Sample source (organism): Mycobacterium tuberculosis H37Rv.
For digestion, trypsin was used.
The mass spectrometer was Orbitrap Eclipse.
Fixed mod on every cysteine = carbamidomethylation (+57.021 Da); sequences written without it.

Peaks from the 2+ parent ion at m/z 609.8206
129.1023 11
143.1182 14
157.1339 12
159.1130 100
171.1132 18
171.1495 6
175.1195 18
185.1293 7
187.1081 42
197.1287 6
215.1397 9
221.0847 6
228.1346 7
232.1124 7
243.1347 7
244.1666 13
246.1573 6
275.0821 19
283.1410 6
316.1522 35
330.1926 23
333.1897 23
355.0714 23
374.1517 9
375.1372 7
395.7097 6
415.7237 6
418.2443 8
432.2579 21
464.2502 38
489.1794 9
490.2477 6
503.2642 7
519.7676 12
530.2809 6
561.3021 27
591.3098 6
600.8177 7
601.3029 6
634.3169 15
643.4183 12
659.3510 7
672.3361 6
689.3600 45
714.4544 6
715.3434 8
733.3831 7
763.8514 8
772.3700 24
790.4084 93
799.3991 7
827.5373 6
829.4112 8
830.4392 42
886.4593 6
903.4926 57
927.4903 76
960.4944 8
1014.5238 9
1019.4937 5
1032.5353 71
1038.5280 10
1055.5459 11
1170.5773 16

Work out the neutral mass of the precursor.
Using (m/z − 1.00728) × 2, the mass is 1217.627 Da.

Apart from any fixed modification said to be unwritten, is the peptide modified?
None to report.

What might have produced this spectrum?
SVELTQEVSAR - high, 99%

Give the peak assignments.
a2+: 159.11
y1+: 175.12
b2+: 187.11
int LT-H2O: 197.13
int LT: 215.14
int EL: 243.13
y2+: 246.16
b3+: 316.15
y3+: 333.19
y7++: 395.71
y4+: 432.26
b5+: 530.28
y5+: 561.30
precursor-H2O++: 600.82
precursor-NH3++: 601.30
y6-NH3+: 672.34
y6+: 689.36
y7+: 790.41
b8+: 886.46
y8+: 903.49
y9-H2O+: 1014.52
y9+: 1032.54
Probably mixed in: VAINCVDQPPVTDRDK, 3+, precursor 609.64. Ions: b2+ 171.11, y3+ 418.24, y5+ 634.32, y6+ 733.38, b7+ 772.37, y7+ 830.44, y8+ 927.49, y9+ 1055.55, y10+ 1170.58